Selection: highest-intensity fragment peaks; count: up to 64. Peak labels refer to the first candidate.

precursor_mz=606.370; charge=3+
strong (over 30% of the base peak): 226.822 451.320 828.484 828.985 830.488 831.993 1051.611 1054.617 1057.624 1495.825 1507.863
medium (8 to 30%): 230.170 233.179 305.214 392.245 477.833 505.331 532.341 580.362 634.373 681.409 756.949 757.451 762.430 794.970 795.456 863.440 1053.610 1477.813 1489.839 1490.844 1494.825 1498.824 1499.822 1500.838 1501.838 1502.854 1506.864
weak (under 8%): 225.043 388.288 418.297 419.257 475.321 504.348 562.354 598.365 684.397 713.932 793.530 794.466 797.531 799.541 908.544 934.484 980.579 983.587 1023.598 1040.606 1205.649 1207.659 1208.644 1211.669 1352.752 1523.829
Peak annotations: cleaved tag at 305.214 | b1 at 392.245 | y1 at 451.320 | y3++ at 477.833 | b2 at 505.331 | b3 at 634.373 | b5 at 863.440 | b6 at 934.484
Proposed peptides:
1) [TMTpro]-SLENDAK[TMTpro]K[TMTpro] (90%)
Monoisotopic mass: 1816.0876 Da; Share of listed intensity explained: 13%; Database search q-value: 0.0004; Protein: Uncharacterized protein (Bd2697, Q6MJS2); Neutral mass: 1816.088 Da

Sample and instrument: Biological source: Bdellovibrio bacteriovorus HD100. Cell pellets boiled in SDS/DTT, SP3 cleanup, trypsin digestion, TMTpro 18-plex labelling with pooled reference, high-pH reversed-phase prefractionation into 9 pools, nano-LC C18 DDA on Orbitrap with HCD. The peptides come from proteins digested with trypsin. The instrument used was Orbitrap Fusion Lumos.